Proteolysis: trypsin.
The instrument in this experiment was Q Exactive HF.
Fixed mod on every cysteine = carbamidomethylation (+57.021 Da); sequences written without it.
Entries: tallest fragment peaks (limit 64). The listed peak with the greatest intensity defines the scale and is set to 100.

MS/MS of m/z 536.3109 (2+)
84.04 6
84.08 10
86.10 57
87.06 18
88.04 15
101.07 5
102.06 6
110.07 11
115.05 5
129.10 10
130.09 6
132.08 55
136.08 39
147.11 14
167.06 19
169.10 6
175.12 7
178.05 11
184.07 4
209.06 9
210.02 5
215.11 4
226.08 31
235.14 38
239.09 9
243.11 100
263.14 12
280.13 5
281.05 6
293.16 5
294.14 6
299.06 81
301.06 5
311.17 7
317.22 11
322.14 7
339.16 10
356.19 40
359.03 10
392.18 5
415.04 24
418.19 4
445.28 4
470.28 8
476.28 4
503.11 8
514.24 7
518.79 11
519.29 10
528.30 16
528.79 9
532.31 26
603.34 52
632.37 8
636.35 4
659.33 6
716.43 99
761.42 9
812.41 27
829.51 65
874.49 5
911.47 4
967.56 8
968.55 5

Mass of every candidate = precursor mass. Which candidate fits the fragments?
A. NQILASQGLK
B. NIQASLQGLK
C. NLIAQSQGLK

A - NQILASQGLK. Matching b and y ions: 9 for A, 5 for B and 4 for C.

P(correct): 99%
Annotation:
b(2)	243.11
y(7)	716.43
y(8)	829.51
imm L/I	86.10
y(6)	603.34
b(3)	356.19
b(2)-NH3	226.08
y(5)	532.31
a(1)	87.06
y(1)	147.11
y(3)	317.22
y(1)-H2O	129.10
imm K-NH3	84.08
b(3)-NH3	339.16
y(9)-H2O++	470.28
y(1)-NH3	130.09
imm Q-NH3	84.04
imm Q	101.07
a(2)	215.11
y(4)	445.28